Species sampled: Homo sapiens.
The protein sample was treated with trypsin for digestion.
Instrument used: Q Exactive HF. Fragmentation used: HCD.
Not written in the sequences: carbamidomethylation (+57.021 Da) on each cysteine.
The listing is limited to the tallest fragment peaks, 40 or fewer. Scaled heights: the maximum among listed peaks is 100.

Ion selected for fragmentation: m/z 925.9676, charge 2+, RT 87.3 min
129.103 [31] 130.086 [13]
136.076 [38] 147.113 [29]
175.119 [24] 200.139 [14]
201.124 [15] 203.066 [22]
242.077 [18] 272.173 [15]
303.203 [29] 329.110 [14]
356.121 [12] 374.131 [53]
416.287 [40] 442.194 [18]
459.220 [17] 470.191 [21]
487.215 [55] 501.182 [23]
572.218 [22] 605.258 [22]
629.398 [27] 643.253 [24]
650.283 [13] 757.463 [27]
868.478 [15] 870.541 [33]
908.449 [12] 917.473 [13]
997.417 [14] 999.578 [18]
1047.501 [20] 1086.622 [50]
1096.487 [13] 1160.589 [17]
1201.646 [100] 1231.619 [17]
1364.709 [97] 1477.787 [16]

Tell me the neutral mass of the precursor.
It is 1849.921 Da, since (m/z − 1.00728) × 2 gives that value.

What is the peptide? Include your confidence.
DSGNLYDSEIQNVLGVK 99%

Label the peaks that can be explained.
1201.646 = y11+, 1364.709 = y12+, 487.215 = b5+, 374.131 = b4+, 1086.622 = y10+, 416.287 = y4+, 136.076 = imm. Y, 870.541 = y8+, 129.103 = y1-H2O+, 147.113 = y1+, 303.203 = y3+, 757.463 = y7+, 629.398 = y6+, 203.066 = b2+, 470.191 = b5-NH3+, 999.578 = y9+, 242.077 = b3-H2O+, 459.220 = a5+, 1477.787 = y13+, 650.283 = b6+, 130.086 = y1-NH3+, 356.121 = b4-H2O+

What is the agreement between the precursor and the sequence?
The expected m/z is 925.9602, making the error +8.0 ppm.

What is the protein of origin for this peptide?
Shugoshin 2 (SGO2, Q562F6), residues 773 to 789.

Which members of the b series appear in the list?
b2, b4, b5 and b6.

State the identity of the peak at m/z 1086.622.
Ion y10+ is the peak at m/z 1086.622: the last 10 residues (SEIQNVLGVK), charge 1+.